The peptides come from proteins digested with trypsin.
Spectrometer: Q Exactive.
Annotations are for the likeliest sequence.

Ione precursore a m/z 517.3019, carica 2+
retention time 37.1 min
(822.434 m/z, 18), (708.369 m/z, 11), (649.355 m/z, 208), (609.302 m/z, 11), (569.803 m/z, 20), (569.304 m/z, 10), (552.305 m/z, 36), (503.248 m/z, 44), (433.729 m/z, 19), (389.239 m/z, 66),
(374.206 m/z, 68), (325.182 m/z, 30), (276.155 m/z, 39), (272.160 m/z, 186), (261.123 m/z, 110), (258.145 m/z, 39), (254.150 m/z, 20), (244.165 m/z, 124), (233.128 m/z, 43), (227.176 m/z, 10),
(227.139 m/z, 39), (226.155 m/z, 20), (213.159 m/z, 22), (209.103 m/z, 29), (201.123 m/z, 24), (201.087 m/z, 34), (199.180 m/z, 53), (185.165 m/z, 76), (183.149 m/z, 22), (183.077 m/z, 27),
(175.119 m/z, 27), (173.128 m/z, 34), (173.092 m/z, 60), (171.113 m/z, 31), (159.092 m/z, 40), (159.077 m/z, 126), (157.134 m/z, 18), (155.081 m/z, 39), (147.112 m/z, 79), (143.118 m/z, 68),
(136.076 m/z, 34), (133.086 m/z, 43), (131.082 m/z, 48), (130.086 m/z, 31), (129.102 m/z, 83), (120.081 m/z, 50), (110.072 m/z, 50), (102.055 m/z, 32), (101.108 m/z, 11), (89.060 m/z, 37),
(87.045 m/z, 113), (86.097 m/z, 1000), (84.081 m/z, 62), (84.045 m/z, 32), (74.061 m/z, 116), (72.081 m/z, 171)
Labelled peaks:
a1 74.061
immonium E-H2O 84.045
immonium K-NH3 84.081
immonium L/I 86.097
immonium K 101.108
immonium E 102.055
y1-H2O 129.102
y1-NH3 130.086
a2 131.082
immonium Y 136.076
internal GL-CO 143.118
y1 147.112
b2 159.077
internal GL 171.113
internal LL-CO 199.180
internal LL 227.176
internal PY-CO 233.128
a3 244.165
b3-H2O 254.150
y2-H2O 258.145
internal PY 261.123
b3 272.160
y2 276.155
y5++ 325.182
internal LPY 374.206
y3 389.239
internal PYLE 503.248
y4 552.305
y5 649.355
Proposed peptide: TGLLPYLEK
Confidence in the match: high, 99%
Molecular formula: C49H80N10O14
Calculated monoisotopic mass: 1032.5855 Da
Bond coverage: 7 of 8
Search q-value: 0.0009
Neutral mass: 1032.589 Da
Order not shown by the fragments: T1-G2